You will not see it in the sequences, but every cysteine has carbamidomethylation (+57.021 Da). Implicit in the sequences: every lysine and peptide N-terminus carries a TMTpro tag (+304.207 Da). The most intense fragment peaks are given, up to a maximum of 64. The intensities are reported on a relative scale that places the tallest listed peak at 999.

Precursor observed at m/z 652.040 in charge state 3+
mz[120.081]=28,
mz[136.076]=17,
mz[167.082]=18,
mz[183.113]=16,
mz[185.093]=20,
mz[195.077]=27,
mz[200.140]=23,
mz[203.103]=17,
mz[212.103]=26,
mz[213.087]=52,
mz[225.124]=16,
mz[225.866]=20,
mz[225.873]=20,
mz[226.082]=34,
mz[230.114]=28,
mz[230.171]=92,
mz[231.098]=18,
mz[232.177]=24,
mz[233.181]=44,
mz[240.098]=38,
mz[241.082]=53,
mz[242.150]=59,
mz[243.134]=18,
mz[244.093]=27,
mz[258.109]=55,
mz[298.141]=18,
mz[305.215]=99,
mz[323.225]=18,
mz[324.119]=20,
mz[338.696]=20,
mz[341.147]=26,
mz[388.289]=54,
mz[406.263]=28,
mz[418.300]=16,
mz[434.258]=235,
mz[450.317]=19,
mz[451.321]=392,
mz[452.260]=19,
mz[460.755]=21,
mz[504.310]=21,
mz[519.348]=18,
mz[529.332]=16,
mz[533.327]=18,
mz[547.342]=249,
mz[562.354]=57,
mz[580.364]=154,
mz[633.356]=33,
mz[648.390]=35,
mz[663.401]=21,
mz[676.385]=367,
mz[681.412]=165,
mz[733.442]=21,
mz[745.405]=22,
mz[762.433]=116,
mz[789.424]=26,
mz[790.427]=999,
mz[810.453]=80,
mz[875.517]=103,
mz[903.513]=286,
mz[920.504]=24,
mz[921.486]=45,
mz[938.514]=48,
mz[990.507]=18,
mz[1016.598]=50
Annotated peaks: 451.321 [y(1)], 580.364 [y(2)], 681.412 [y(3)], 810.453 [y(4)], 938.514 [y(5)], 434.258 [b(1)], 547.342 [b(2)], 676.385 [b(3)], 790.427 [b(4)], 903.513 [b(5)], 1016.598 [b(6)], 562.354 [y(2)-H2O], 663.401 [y(3)-H2O], 920.504 [y(5)-H2O], 921.486 [y(5)-NH3], 460.755 [y(5)-H2O²⁺], 529.332 [b(2)-H2O], 406.263 [a(1)], 519.348 [a(2)], 648.390 [a(3)], 762.433 [a(4)], 875.517 [a(5)], 203.103 [internal ET-CO], 213.087 [internal ET-H2O], 225.124 [internal LE-H2O], 226.082 [internal EN-H2O], 230.114 [internal QE-CO], 231.098 [internal ET], 240.098 [internal QE-H2O], 242.150 [internal IQ], 243.134 [internal LE], 244.093 [internal EN], 258.109 [internal QE], 305.215 [tag ion]
Matches: {"ELENIIQETEK": "99%"}
Modified residues: only the fixed ones | Elemental formula: C73[13C]14H146N16[15N]4O29 | Intensity explained: 83% | Backbone bonds with an ion: 10 of 10 | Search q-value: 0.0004 | Order taken from the database: none

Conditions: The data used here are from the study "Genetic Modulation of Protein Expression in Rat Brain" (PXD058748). In terms of species, the sample is from Rattus norvegicus. Experimental condition: material: whole brain. Digested with trypsin. Data were collected with HCD fragmentation on Orbitrap Fusion.